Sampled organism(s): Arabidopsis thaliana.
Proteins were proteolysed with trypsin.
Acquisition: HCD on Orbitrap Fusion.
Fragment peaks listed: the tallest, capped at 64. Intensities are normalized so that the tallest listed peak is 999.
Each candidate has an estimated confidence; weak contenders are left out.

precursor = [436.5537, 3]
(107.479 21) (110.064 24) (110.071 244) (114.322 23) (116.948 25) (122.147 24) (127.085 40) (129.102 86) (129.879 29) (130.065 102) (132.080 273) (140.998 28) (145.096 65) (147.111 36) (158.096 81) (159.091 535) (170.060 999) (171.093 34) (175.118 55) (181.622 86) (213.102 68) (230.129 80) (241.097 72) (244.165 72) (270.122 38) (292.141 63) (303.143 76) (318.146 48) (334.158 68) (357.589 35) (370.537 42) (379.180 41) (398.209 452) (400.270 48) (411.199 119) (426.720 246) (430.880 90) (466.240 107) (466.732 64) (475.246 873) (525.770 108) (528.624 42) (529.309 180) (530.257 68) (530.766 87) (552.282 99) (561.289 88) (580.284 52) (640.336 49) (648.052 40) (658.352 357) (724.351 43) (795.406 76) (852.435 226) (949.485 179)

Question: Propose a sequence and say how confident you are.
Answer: WATPGHEERPK
Estimated confidence: secure, 99%
Lower-ranked matches: nothing close

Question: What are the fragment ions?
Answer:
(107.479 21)[?] (110.064 24)[?] (110.071 244)[imm. H] (114.322 23)[?] (116.948 25)[?] (122.147 24)[?] (127.085 40)[?] (129.102 86)[y1-H2O] (129.879 29)[?] (130.065 102)[?] (132.080 273)[?] (140.998 28)[?] (145.096 65)[?] (147.111 36)[y1] (158.096 81)[?] (159.091 535)[imm. W] (170.060 999)[?] (171.093 34)[?] (175.118 55)[?] (181.622 86)[?] (213.102 68)[?] (230.129 80)[a2] (241.097 72)[?] (244.165 72)[y2] (270.122 38)[?] (292.141 63)[PGH internal] (303.143 76)[?] (318.146 48)[?] (334.158 68)[?] (357.589 35)[?] (370.537 42)[?] (379.180 41)[?] (398.209 452)[y6++] (400.270 48)[y3] (411.199 119)[?] (426.720 246)[y7++] (430.880 90)[p-NH3+++] (466.240 107)[y8-H2O++] (466.732 64)[y8-NH3++] (475.246 873)[y8++] (525.770 108)[y9++] (528.624 42)[?] (529.309 180)[y4] (530.257 68)[?] (530.766 87)[?] (552.282 99)[y10-H2O++] (561.289 88)[y10++] (580.284 52)[?] (640.336 49)[y5-H2O] (648.052 40)[?] (658.352 357)[y5] (724.351 43)[?] (795.406 76)[y6] (852.435 226)[y7] (949.485 179)[y8]

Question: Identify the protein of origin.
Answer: Uncharacterized protein F15B8.20 (F15B8.20, Q9SVZ3), residues 532 to 542 (not unique: other genes encoding it, 3).

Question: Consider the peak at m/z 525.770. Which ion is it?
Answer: m/z 525.770 = y9++; the last 9 residues (TPGHEERPK), charge 2+.

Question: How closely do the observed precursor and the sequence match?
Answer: The deviation from the calculated m/z of 436.5546 is -2.0 ppm.